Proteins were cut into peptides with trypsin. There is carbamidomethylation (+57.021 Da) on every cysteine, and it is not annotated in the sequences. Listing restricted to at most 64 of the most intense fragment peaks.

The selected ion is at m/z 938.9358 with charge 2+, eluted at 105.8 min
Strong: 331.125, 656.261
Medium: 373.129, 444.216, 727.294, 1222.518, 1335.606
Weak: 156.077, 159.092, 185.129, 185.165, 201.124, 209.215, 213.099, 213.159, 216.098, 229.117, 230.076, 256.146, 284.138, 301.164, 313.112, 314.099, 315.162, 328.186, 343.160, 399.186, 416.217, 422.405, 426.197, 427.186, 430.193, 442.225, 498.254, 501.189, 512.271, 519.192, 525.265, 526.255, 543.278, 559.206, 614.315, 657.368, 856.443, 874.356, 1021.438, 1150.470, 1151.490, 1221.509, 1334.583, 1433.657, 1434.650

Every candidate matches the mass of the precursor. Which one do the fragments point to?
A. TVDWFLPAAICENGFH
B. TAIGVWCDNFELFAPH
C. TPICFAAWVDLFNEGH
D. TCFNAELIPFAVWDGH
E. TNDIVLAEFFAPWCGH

Final answer: E, TNDIVLAEFFAPWCGH. b and y ions matched: 2 for A, 1 for B, 2 for C, 2 for D and 17 for E.

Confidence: 0.99
Marked peaks: 156.08 (y1), 213.10 (y2), 373.13 (y3), 559.21 (y4), 656.26 (y5), 727.29 (y6), 874.36 (y7), 1021.44 (y8), 1150.47 (y9), 1221.51 (y10), 1334.58 (y11), 1433.66 (y12), 216.10 (b2), 331.13 (b3), 444.22 (b4), 543.28 (b5), 856.44 (b8), 313.11 (b3-18), 314.10 (b3-17), 426.20 (b4-18), 427.19 (b4-17), 525.27 (b5-18), 526.26 (b5-17), 416.22 (a4), 185.13 (int. LA), 185.17 (int. IV-28), 201.12 (int. DI-28), 213.16 (int. IV), 229.12 (int. DI), 230.08 (int. ND), 256.15 (int. PW-28), 284.14 (int. PW), 328.19 (int. DIV), 343.16 (int. NDI), 501.19 (int. PWCG), 159.09 (imm W)